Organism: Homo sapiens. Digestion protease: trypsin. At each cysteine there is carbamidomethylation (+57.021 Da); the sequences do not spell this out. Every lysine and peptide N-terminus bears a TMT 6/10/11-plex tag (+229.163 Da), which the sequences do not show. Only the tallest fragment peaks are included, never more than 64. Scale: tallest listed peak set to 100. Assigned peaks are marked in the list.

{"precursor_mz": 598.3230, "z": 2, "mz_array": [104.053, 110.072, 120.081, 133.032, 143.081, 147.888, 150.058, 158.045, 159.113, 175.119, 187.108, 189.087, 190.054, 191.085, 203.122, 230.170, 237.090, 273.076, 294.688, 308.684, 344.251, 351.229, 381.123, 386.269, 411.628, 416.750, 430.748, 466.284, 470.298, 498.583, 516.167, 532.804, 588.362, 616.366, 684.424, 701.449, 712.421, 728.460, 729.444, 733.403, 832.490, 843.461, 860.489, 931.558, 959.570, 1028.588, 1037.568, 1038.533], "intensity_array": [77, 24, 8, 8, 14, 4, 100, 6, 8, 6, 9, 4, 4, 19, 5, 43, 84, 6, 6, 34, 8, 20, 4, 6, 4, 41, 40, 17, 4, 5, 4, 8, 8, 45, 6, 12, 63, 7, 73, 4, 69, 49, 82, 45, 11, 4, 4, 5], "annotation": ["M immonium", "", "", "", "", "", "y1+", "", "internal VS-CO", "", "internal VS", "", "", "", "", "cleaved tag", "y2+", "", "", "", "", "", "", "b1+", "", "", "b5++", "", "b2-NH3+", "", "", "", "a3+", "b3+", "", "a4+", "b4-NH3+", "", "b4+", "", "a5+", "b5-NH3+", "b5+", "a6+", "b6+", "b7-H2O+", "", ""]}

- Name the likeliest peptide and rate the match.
  RTELMVSM
Match confidence: firm
Not ruled out: none

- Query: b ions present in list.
  b1, b3, b4, b5 and b6.

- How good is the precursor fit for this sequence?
  The error is +0.9 ppm, given a calculated m/z of 598.3225.